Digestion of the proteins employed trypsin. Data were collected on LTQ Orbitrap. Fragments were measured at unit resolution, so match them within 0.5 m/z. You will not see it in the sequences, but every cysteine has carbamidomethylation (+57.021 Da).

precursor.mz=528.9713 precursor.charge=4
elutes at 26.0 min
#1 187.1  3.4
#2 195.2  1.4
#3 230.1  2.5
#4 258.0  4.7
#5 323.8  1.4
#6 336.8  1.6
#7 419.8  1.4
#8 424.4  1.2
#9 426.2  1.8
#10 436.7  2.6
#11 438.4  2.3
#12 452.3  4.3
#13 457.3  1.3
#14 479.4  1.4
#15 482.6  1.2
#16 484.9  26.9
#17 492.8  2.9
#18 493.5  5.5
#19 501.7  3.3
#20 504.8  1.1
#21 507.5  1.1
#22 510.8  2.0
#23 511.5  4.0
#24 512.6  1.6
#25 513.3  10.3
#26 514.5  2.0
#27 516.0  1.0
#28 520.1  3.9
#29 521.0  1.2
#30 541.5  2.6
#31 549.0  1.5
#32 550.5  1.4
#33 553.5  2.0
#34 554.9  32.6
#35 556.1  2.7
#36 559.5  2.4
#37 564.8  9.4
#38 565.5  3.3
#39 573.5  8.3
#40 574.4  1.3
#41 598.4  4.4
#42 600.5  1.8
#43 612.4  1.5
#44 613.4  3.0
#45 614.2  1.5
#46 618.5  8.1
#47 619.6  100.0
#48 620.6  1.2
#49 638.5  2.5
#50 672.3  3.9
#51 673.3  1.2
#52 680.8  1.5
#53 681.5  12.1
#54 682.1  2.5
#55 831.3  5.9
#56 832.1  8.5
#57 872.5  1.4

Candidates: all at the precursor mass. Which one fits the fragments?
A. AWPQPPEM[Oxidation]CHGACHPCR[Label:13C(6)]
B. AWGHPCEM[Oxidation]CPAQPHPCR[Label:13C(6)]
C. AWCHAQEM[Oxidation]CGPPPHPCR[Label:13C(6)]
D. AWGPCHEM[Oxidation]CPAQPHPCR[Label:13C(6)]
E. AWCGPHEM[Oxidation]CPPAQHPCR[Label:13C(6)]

B
The counts of b and y ions that match are 8 for A, 21 for B, 11 for C, 18 for D and 16 for E.

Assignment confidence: 0.99
Labelled peaks: {"y15^3": 619.6, "y13^3": 554.9, "y8^2": 484.9, "y16^3": 681.5, "y9^2": 564.8, "b9^2": 573.5, "y13^2": 831.3, "b8^2": 493.5, "b2": 258.0, "b4": 452.3, "y5": 672.3, "a2": 230.1, "y10^2": 638.5, "y3": 438.4, "y5 iso1": 673.3}